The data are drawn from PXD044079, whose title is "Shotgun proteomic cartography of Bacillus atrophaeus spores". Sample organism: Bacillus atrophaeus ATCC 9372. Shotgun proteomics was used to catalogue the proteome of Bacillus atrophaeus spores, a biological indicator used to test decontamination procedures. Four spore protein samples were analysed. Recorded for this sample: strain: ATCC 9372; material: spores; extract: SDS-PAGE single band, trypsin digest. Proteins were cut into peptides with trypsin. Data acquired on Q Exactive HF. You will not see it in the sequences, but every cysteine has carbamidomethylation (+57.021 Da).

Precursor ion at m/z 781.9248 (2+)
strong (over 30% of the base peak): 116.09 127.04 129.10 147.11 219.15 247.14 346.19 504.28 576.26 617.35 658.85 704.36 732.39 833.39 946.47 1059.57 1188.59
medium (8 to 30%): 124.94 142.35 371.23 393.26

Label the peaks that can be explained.
129.10 y1-H2O; 147.11 y1; 219.15 a2; 247.14 b2; 371.23 internal KEL; 504.28 b4; 576.26 y6; 617.35 b5; 658.85 y12²⁺; 704.36 y7; 732.39 y13²⁺; 833.39 y8; 946.47 y9; 1059.57 y10; 1188.59 y11

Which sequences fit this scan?
VFKELIEKGGDAEK [0.99]